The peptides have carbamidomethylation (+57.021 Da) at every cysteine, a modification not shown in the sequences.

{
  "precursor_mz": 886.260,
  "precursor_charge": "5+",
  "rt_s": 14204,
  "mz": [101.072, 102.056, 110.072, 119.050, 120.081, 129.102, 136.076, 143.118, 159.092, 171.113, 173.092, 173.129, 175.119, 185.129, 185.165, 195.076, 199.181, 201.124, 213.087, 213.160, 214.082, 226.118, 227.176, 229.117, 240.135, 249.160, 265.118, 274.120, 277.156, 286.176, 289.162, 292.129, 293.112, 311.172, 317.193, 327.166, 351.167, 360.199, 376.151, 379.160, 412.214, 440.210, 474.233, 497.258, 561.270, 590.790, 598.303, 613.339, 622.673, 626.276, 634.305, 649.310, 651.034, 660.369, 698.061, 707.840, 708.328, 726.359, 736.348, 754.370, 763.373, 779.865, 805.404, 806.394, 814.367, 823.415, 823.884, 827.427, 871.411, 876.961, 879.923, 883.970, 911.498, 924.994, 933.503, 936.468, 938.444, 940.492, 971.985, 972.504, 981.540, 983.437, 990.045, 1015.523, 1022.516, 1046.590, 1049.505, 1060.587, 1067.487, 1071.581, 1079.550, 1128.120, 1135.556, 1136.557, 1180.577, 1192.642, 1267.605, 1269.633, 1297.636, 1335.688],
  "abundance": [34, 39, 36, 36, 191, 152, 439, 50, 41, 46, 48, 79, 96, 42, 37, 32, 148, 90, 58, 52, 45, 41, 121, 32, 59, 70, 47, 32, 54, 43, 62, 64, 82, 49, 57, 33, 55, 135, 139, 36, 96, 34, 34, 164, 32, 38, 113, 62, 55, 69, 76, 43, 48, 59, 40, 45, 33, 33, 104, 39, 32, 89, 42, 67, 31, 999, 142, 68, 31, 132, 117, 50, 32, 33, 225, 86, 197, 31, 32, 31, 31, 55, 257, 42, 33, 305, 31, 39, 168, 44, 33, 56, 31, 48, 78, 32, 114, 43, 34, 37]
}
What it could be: {"[Gln->pyro-Glu]-QKAEADKNDKSVKDLVILLYETALLSSGFSLEDPQTHANR": "99%"}
Formula: C194H312N52O66 | Calculated mass: 4426.2656 Da | From protein: Heat shock protein HSP 90-alpha (HSP90AA1, P07900) | Measured neutral mass: 4426.264 Da
Fragment matches:
y(7): 823.415
imm(Y): 136.076
b(19) 2+: 1046.590
b(18) 2+: 990.045
b(17) 2+: 933.503
y(8): 938.444
imm(F): 120.081
y(9): 1067.487
y(4): 497.258
int IL-CO: 199.181
y(3): 360.199
b(16) 2+: 876.961
int IL: 227.176
y(16) 2+: 879.923
y(11): 1267.605
y(5): 598.303
y(13) 2+: 736.348
y(1): 175.119
y(7) 2+: 412.214
int LS: 201.124
y(14) 2+: 779.865
y(17) 2+: 936.468
int YE: 293.112
int LS-CO: 173.129
y(10): 1180.577
y(11) 2+: 634.305
int LY-CO: 249.160
b(6): 626.276
b(15) 2+: 827.427
y(7)-NH3: 806.394
int SGF: 292.129
y(2): 289.162
b(2): 240.135
b(18) 3+: 660.369
int DP: 213.087
b(20) 2+: 1128.120
b(17) 3+: 622.673
b(9): 983.437
int LY: 277.156
int LV: 213.160
b(3): 311.172
int TA: 173.092
int YE-CO: 265.118
y(12) 2+: 707.840
int TAL: 286.176
int PQTHAN: 649.310
int AL: 185.129
y(7)-H2O: 805.404
int PQ: 226.118
b(19) 3+: 698.061
b(7): 754.370
imm(E): 102.056
y(10) 2+: 590.790
int LV-CO: 185.165
imm(H): 110.072
int SSGF: 379.160
b(12): 1297.636
imm(Q): 101.072
b(4): 440.210
y(19) 2+: 1022.516
int PQT: 327.166
b(17)-NH3 2+: 924.994
y(6): 726.359
int SGF-H2O: 274.120
int DL: 229.117
b(21) 2+: 1192.642
y(18) 2+: 971.985
y(16)-NH3 2+: 871.411
b(18)-NH3 2+: 981.540

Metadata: Organism of origin: Homo sapiens. Primary human peripheral blood mononuclear cells were activated inflammatorily, and some were further treated with dexamethasone to study proteome changes caused by inflammation and counter-regulation by the drug. This dataset holds the cytoplasmic protein fractions of stimulated cells from three donors, each measured in several parts with duplicate injections. Sample conditions: material: peripheral blood mononuclear cells; treatment: inflammatory stimulation; extract: cytoplasmic protein fraction; method: Q Exactive, shotgun LC-MS/MS. Digestion of the proteins employed trypsin. Spectra were acquired by HCD fragmentation.